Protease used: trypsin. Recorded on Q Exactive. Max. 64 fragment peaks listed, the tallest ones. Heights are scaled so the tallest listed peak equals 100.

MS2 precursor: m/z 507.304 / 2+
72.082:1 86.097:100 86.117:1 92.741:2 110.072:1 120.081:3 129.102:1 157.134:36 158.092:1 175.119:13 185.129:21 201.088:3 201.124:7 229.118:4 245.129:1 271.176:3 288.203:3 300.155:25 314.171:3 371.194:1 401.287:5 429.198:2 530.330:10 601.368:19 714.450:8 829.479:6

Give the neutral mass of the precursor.
It is 1012.593 Da, since (m/z − 1.00728) × 2 gives that value.

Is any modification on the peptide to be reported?
No, none.

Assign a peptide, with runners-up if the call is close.
LADLAELIR (secure)

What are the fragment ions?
[(86.097, "immonium L/I"), (157.134, "a2"), (158.092, "y1-NH3"), (175.119, "y1"), (185.129, "b2"), (201.088, "AE internal"), (201.124, "DL-CO internal"), (229.118, "DL internal"), (271.176, "y2-NH3"), (288.203, "y2"), (300.155, "b3"), (314.171, "LAE internal"), (371.194, "ADLA internal"), (401.287, "y3"), (429.198, "DLAE internal"), (530.330, "y4"), (601.368, "y5"), (714.450, "y6"), (829.479, "y7")]

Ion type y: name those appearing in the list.
y1, y2, y3, y4, y5, y6 and y7.

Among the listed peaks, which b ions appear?
b2 and b3.

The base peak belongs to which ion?
m/z 86.097 is immonium L/I: the immonium ion of leucine or isoleucine.